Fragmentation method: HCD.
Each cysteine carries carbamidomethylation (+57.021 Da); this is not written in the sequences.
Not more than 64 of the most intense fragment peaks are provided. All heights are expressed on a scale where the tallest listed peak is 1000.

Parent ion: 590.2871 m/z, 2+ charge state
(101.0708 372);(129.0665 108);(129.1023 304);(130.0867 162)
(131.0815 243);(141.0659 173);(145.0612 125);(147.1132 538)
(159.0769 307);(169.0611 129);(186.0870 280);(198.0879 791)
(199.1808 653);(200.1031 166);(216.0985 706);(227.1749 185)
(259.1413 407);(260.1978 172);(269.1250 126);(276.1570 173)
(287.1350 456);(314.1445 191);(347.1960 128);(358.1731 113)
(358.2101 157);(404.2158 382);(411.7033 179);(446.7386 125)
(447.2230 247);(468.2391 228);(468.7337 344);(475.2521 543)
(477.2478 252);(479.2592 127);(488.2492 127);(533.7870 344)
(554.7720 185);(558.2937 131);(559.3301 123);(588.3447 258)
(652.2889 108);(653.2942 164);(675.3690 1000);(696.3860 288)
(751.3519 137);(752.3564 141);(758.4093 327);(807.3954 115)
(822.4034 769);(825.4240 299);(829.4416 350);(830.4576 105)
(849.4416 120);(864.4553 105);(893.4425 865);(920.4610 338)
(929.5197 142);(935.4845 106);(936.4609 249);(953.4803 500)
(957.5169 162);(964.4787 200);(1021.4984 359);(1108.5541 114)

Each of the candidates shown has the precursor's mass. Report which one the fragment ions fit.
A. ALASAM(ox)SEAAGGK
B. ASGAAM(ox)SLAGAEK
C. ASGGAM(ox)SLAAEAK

B (ASGAAM(ox)SLAGAEK). b and y ions matched in the spectrum: 2 for A, 17 for B and 7 for C.

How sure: 99%
Marked peaks: y7 at 675.3690 | y9 at 893.4425 | b3-H2O at 198.0879 | y8 at 822.4034 | b3 at 216.0985 | y5 at 475.2521 | y1 at 147.1132 | b4 at 287.1350 | a4 at 259.1413 | y4 at 404.2158 | int GA-CO at 101.0708 | y11 at 1021.4984 | y9-CH4SO at 829.4416 | y8-CH4SO at 758.4093 | b2 at 159.0769 | y1-H2O at 129.1023 | y9^2 at 447.2230 | a2 at 131.0815 | y10 at 964.4787 | y12^2 at 554.7720 | y8^2 at 411.7033 | b2-H2O at 141.0659 | y2 at 276.1570 | int GAA at 200.1031 | y1-NH3 at 130.0867 | precursor-CH4SO^2 at 558.2937 | y3 at 347.1960 | b4-H2O at 269.1250 | int SG at 145.0612 | b5 at 358.1731 | int GA at 129.0665